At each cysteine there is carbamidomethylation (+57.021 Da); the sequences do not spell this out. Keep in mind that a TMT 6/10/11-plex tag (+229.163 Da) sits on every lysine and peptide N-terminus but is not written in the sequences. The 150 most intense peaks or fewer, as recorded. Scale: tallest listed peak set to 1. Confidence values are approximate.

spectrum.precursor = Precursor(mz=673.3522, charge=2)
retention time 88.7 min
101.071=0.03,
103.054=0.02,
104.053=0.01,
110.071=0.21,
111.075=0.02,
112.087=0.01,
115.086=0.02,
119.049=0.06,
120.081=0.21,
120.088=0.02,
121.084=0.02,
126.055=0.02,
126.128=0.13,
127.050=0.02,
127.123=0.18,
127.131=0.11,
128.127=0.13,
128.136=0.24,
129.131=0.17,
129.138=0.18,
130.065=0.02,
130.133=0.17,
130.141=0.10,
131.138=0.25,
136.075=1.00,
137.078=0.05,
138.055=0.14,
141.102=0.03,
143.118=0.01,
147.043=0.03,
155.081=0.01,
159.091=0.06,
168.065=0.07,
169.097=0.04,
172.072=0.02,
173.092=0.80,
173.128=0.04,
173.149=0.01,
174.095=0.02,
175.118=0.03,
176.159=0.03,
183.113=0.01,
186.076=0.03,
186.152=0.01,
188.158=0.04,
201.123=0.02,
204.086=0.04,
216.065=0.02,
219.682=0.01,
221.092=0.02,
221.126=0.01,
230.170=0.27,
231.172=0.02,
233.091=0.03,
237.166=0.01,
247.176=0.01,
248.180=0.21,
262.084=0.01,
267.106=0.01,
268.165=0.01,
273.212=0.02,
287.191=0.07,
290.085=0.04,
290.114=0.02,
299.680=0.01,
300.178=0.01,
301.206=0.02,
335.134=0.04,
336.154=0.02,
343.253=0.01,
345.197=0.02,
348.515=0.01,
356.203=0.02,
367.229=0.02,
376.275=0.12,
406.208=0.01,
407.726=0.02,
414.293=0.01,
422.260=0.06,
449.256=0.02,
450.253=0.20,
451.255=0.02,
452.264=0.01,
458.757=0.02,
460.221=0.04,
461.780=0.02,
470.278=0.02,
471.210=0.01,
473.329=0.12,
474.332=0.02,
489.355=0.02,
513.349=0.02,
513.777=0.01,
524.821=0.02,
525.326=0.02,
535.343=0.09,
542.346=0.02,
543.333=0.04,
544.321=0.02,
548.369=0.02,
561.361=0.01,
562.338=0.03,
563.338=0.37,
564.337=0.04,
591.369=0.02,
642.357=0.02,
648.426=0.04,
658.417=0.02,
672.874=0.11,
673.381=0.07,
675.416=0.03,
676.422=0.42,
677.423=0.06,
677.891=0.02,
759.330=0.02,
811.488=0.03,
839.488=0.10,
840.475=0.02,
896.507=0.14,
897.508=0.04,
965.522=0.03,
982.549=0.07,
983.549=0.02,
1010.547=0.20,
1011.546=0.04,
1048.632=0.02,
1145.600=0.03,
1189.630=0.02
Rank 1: GYLLYGNYPG - 99%
Chemical formula: C62[13C]4H93N12[15N]O17
Monoisotopic mass: 1344.6917 Da
Error: -1.4 ppm
Share of listed intensity explained: 67%
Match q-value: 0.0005
Observed mass: 1344.690 Da
Specificity: one end was not made by the enzyme
Peak annotations: 173.092: y2 | 336.154: y3 | 287.191: b1 | 450.253: b2 | 563.338: b3 | 676.422: b4 | 839.488: b5 | 896.507: b6 | 1010.547: b7 | 155.081: y2-H2O | 658.417: b4-H2O | 422.260: a2 | 535.343: a3 | 648.426: a4 | 811.488: a5 | 982.549: a7 | 172.072: GN internal | 221.092: YG internal | 335.134: YGN internal | 136.075: immonium Y | 230.170: whole tag | 126.128: tag reporter | 127.123: tag reporter | 127.131: tag reporter | 128.127: tag reporter | 128.136: tag reporter | 129.131: tag reporter | 129.138: tag reporter | 130.133: tag reporter | 130.141: tag reporter | 131.138: tag reporter | 137.078: immonium Y M+1 | 174.095: y2 M+1 | 231.172: whole tag M+1 | 451.255: b2 M+1 | 564.337: b3 M+1 | 677.423: b4 M+1 | 897.508: b6 M+1 | 983.549: a7 M+1 | 1011.546: b7 M+1

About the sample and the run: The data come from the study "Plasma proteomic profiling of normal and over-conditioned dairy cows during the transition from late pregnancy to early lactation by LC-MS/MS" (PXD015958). Organism(s): Bos taurus. Experimental condition: strain: Holstein; material: blood plasma. Digestion: trypsin. The mass spectrometer used for acquisition was Q Exactive Plus.